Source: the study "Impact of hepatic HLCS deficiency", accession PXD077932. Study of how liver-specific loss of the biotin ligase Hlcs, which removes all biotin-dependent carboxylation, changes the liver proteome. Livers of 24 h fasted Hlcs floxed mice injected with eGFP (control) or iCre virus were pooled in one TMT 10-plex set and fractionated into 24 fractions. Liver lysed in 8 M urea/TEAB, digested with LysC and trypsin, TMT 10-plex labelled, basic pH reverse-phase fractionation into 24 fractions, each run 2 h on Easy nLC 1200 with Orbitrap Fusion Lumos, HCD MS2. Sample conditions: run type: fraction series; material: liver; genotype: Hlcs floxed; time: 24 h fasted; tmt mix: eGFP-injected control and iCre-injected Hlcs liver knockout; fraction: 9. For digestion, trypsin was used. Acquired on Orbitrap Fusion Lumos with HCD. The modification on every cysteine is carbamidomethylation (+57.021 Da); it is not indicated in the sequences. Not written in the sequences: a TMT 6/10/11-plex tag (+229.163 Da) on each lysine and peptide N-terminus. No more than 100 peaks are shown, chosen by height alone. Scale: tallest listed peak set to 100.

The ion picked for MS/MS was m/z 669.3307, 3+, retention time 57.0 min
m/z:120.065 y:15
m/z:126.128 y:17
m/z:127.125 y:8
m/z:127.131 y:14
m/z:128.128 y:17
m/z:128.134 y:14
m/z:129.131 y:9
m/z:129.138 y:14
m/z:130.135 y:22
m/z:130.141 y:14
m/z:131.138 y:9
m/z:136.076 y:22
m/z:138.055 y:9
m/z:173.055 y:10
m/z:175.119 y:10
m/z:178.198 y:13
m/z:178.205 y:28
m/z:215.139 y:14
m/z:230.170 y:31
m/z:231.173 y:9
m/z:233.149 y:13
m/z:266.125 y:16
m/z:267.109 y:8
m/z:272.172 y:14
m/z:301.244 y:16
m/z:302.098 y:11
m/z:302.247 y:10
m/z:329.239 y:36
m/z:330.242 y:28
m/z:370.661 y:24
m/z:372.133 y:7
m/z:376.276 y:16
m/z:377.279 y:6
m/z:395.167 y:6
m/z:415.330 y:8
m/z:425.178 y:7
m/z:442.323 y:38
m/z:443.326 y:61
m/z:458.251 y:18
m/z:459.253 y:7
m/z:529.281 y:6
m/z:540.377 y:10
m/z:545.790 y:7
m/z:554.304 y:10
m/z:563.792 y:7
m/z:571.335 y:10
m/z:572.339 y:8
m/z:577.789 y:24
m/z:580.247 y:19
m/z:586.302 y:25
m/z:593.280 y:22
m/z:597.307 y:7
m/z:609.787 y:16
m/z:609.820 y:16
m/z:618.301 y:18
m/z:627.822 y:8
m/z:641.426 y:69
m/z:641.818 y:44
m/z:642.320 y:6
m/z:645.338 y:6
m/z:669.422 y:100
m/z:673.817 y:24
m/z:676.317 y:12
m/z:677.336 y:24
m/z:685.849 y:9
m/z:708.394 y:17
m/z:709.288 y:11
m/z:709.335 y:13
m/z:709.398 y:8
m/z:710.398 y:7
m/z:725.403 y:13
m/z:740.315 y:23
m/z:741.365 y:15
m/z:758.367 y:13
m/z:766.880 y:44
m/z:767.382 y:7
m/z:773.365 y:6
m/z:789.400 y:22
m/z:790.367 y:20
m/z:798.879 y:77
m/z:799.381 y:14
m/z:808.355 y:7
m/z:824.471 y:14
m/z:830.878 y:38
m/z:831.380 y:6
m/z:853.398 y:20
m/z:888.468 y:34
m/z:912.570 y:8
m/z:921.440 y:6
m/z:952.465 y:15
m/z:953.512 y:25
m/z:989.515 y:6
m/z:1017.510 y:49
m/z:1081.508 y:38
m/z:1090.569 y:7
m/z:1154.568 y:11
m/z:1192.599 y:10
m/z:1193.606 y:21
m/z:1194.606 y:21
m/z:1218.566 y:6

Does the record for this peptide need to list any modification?
Yes, it bears oxidation on M2 and oxidation on M4.

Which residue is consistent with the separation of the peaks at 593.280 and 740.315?
The separation is 147.035, consistent with methionine (M) with oxidation at residue mass 147.035.

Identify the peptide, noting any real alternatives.
* SM(ox)EM(ox)LVEHQAQDILT | 0.99

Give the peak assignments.
| m/z | ion |
|---|---|
| 120.065 | y1 |
| 126.128 | tag reporter |
| 127.125 | tag reporter |
| 127.131 | tag reporter |
| 128.128 | tag reporter |
| 128.134 | tag reporter |
| 129.131 | tag reporter |
| 129.138 | tag reporter |
| 130.135 | tag reporter |
| 130.141 | tag reporter |
| 131.138 | tag reporter |
| 215.139 | y2-H2O |
| 230.170 | cleaved tag |
| 231.173 | cleaved tag isotope |
| 233.149 | y2 |
| 529.281 | b3-CH4SO |
| 593.280 | b3 |
| 609.787 | b8²⁺ |
| 673.817 | b9²⁺ |
| 676.317 | b4-CH4SO |
| 709.335 | b10²⁺ |
| 740.315 | b4 |
| 773.365 | b11²⁺ |
| 789.400 | b5-CH4SO |
| 830.878 | b12²⁺ |
| 831.380 | b12²⁺ isotope |
| 853.398 | b5 |
| 888.468 | b6-CH4SO |
| 952.465 | b6 |
| 1017.510 | b7-CH4SO |
| 1081.508 | b7 |
| 1154.568 | b8-CH4SO |
| 1218.566 | b8 |